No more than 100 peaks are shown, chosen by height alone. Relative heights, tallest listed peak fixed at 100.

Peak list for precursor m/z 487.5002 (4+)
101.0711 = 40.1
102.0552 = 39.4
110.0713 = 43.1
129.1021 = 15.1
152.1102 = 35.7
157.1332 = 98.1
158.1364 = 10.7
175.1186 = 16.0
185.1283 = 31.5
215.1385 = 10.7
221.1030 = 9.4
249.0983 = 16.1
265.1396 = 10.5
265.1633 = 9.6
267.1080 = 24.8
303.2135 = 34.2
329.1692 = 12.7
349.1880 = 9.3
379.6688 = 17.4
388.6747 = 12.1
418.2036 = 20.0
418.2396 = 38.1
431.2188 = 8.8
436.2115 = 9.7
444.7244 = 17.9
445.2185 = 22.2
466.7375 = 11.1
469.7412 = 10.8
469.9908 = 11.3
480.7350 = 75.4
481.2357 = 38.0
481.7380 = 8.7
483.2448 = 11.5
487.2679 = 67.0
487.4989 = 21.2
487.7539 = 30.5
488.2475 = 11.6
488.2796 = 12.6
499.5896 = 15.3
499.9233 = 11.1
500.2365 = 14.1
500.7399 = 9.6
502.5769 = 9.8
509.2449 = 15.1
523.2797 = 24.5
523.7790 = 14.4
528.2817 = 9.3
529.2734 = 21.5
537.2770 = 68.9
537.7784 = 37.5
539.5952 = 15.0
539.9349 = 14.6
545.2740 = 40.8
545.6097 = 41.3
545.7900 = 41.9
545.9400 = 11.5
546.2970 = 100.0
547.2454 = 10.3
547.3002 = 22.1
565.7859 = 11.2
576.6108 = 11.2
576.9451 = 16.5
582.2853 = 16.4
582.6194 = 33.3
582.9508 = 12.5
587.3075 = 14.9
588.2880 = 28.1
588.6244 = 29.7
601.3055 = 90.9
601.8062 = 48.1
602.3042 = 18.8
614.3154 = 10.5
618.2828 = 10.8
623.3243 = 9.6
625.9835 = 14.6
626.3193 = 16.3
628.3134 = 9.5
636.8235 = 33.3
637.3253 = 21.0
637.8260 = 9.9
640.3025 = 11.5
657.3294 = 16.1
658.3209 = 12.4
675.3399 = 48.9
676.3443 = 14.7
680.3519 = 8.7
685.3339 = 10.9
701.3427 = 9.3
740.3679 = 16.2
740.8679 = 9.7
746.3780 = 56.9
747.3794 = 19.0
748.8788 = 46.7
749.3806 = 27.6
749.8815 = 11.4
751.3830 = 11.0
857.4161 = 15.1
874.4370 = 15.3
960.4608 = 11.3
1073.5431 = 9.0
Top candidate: ALEHHRSEIQAEQDRK (prob. 99%)
PTMs: none
Molecular formula: C80H131N29O28
Calculated monoisotopic mass: 1945.9718 Da
Error: -0.1 ppm
Bonds covered: 12 of 15
Protein: MICOS complex subunit MIC60 (IMMT, Q16891)
Order not shown by the fragments: R6-E8, R15-K16
Interpreted peaks: 546.30 [y4] | 157.13 [a2] | 601.31 [b10²⁺] | 480.74 [b8²⁺] | 537.28 [b9²⁺] | 746.38 [y6] | 675.34 [y5] | 601.81 [b10²⁺ 13C] | 748.88 [y12²⁺] | 110.07 [H immonium] | 545.61 [y13³⁺ 13C] | 545.27 [y13³⁺] | 101.07 [Q immonium] | 102.06 [E immonium] | 418.24 [y3] | 481.24 [b8²⁺ 13C] | 537.78 [b9²⁺ 13C] | 152.11 [y2²⁺] | 303.21 [y2] | 636.82 [b11²⁺] | 185.13 [b2] | 487.75 [parent⁴⁺ 13C] | 588.29 [b5] | 749.38 [y12²⁺ 13C] | 267.11 [internal EH] | 547.30 [y4 13C] | 529.27 [y4-NH3] | 487.50 [parent⁴⁺] | 637.33 [b11²⁺ 13C] | 747.38 [y6 13C] | 602.30 [b10²⁺ 13C2] | 626.32 [y15³⁺ 13C] | 740.37 [y12-NH3²⁺] | 657.33 [y5-H2O] | 249.10 [internal EH-H2O] | 874.44 [y7] | 499.59 [y12³⁺] | 129.10 [y1-H2O] | 857.42 [y7-NH3] | 676.34 [y5 13C] | 625.98 [y15³⁺] | 329.17 [y5-H2O²⁺] | 483.24 [parent-NH3⁴⁺] | 545.94 [y13³⁺ 13C2] | 749.88 [y12²⁺ 13C2] | 469.99 [y15⁴⁺ 13C] | 960.46 [b8] | 499.92 [y12³⁺ 13C] | 469.74 [y15⁴⁺] | 158.14 [a2 13C] | 265.14 [y4-NH3²⁺] | 637.83 [b11²⁺ 13C2] | 740.87 [y12-NH3²⁺ 13C] | 628.31 [b11-NH3²⁺] | 528.28 [y4-H2O] | 701.34 [b12²⁺] | 1073.54 [b9] | 680.35 [y11²⁺] | 481.74 [b8²⁺ 13C2]

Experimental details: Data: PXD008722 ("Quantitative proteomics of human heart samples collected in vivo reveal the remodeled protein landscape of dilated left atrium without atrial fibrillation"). This one is from Homo sapiens. Recorded for this sample: material: right atrium biopsy; clinical group: mitral valve regurgitation; fraction: 3. The digesting enzyme was trypsin. The mass spectrometer used was Q Exactive, with HCD as the fragmentation method.